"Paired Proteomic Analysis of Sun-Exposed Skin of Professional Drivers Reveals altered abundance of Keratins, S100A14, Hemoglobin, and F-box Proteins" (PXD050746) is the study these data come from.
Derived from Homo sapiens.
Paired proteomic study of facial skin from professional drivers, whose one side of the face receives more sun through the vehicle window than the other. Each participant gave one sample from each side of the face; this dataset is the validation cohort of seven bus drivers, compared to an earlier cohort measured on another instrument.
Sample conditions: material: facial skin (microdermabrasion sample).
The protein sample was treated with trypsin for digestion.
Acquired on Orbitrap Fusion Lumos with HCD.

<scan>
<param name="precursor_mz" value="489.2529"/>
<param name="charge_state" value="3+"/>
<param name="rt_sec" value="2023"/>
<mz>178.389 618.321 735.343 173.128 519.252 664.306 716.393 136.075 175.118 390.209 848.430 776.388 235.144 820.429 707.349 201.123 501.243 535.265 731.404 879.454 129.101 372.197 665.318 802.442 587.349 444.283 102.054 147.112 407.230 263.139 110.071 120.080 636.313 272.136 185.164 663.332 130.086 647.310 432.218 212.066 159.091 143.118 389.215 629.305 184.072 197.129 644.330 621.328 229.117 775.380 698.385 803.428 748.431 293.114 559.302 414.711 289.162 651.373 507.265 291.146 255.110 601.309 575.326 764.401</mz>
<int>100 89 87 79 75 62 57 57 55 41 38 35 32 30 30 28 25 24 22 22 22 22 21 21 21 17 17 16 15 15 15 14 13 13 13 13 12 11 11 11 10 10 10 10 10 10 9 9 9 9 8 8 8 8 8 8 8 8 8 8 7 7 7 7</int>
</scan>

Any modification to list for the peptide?
No, none to report.

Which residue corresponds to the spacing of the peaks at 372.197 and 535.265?
The spacing comes out at 163.068. That corresponds to tyrosine (Y), residue mass 163.063.

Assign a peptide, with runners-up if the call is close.
1. RSQYEALVETNR, 0.99

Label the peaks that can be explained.
immonium E at 102.054 | immonium Y at 136.075 | y1 at 175.118 | internal VE-CO at 201.123 | internal VE at 229.117 | y2-NH3 at 272.136 | y2 at 289.162 | internal YE at 293.114 | b3 at 372.197 | y3 at 390.209 | y4-H2O at 501.243 | a4 at 507.265 | y4 at 519.252 | b4 at 535.265 | y5 at 618.321 | a5 at 636.313 | b5 at 664.306 | a6 at 707.349 | y6 at 731.404 | b6 at 735.343 | y7 at 802.442 | a7 at 820.429 | b7 at 848.430